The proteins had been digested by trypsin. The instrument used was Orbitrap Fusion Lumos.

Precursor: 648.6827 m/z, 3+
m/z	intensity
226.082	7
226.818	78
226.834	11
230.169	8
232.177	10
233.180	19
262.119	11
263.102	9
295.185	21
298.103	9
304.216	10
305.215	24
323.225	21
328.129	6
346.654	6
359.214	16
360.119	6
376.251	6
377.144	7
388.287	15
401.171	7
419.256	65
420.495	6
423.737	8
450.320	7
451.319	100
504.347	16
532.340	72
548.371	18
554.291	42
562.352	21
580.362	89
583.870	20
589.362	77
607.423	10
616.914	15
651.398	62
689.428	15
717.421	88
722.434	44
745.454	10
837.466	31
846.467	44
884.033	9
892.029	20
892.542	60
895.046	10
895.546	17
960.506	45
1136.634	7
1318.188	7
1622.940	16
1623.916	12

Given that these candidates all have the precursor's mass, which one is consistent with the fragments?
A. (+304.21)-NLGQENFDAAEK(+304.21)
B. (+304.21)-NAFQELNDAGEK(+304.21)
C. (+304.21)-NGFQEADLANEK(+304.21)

The answer is A.

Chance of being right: 0.99
Peak identities:
- int NF, 262.119
- int FD, 263.102
- cleaved tag, 305.215
- int NFD, 377.144
- b1+, 419.256
- y1+, 451.319
- a2+, 504.347
- b2+, 532.340
- y2-H2O+, 562.352
- y2+, 580.362
- b3+, 589.362
- y3+, 651.398
- a4+, 689.428
- b4+, 717.421
- y4+, 722.434
- y5+, 837.466
- b5+, 846.467
- b6+, 960.506